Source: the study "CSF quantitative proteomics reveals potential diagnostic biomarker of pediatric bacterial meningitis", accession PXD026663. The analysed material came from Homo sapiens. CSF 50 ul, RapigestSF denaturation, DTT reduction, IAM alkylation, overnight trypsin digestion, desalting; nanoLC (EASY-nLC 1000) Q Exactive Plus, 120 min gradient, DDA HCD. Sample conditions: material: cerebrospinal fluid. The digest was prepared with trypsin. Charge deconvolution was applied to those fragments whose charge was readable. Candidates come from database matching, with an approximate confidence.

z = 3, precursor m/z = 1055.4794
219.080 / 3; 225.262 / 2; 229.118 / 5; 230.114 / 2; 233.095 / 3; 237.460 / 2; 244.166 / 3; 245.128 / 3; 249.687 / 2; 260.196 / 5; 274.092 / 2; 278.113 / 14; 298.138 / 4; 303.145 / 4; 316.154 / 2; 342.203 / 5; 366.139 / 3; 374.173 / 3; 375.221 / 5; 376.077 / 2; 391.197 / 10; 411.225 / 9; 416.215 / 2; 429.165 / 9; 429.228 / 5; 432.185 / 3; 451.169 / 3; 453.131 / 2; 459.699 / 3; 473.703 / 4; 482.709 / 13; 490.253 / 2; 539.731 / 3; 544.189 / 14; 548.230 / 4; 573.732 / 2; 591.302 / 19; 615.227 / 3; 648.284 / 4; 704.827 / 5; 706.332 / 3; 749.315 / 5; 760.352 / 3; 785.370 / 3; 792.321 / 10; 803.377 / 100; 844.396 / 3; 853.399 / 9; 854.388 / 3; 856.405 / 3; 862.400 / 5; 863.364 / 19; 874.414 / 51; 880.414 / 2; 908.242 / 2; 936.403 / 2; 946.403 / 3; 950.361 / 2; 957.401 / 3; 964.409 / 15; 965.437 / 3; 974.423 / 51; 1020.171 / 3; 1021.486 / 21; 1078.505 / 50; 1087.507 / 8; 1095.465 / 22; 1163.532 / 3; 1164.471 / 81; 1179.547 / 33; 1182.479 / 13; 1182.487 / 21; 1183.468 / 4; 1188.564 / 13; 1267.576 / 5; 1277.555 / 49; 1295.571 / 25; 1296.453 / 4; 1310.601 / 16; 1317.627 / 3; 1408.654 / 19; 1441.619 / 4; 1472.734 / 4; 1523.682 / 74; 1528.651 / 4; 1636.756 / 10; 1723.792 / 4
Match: [Carbamidomethyl]-YRGDQDATMSILDISMMTGFAPDTDDLK
Assignment confidence: 0.30
Lower-ranked matches: YRGDQD[Carbamidomethyl]ATMSILDISMMTGFAPDTDDLK [0.20]; YRGD[Carbamidomethyl]QDATMSILDISMMTGFAPDTDDLK [0.20]; other [0.30]
Neutral mass: 3163.416 Da
Peak labels, assuming the first: MS internal (219.080), LD internal (229.118), TM internal (233.095), y2 (260.196), ILD internal (342.203), y3 (375.221), b7^2 (432.185), SMMT internal (451.169), b8-18^2 (473.703), b8^2 (482.709), y4 (490.253), PDTDD internal (544.189), b9^2 (548.230), y5 (591.302), b11^2 (648.284), b12^2 (704.827), y6 (706.332), y7-18 (785.370), b6 (792.321), y7 (803.377), b15-18^2 (853.399), y8-18 (856.405), b15^2 (862.400), b7 (863.364), y8 (874.414), b8-18 (946.403), b8 (964.409), y9 (1021.486), y10 (1078.505), b9 (1095.465), b10-18 (1164.471), y11 (1179.547), b10 (1182.487), a11 (1267.576), b11-18 (1277.555), b11 (1295.571), y12 (1310.601), b12 (1408.654), y13 (1441.619), b13 (1523.682), y14 (1528.651), b14 (1636.756), b15 (1723.792)